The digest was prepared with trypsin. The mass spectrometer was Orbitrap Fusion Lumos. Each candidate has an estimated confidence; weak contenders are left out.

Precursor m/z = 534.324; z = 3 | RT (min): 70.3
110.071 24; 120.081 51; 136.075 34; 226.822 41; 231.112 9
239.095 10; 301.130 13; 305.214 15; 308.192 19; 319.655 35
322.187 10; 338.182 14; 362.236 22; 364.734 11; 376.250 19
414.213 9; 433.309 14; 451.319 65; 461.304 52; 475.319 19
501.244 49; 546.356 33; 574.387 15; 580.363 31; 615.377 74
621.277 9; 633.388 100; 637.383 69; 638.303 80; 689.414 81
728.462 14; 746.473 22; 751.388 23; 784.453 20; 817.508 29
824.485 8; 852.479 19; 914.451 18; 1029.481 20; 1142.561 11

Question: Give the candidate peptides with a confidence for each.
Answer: [+304.2071]-AVASIAFGEK[+304.2071]
Certainty: very strong, 99%

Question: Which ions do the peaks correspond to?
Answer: {"immonium F": 120.08, "tag ion": 305.21, "b1": 376.25, "y1-H2O": 433.31, "y1": 451.32, "b2": 475.32, "b3": 546.36, "y2": 580.36, "b4-H2O": 615.38, "b4": 633.39, "y3": 637.38, "b5-H2O": 728.46, "b5": 746.47, "y4": 784.45, "b6": 817.51}
Likely co-fragmented peptide: [+304.2071]-GVIDYLHYYR [z=3] - y2 338.18, b2 461.30, y3 501.24, b3 574.39, y4 638.30, b4 689.41, y5 751.39, b5 852.48, y6 914.45, y7 1029.48, y8 1142.56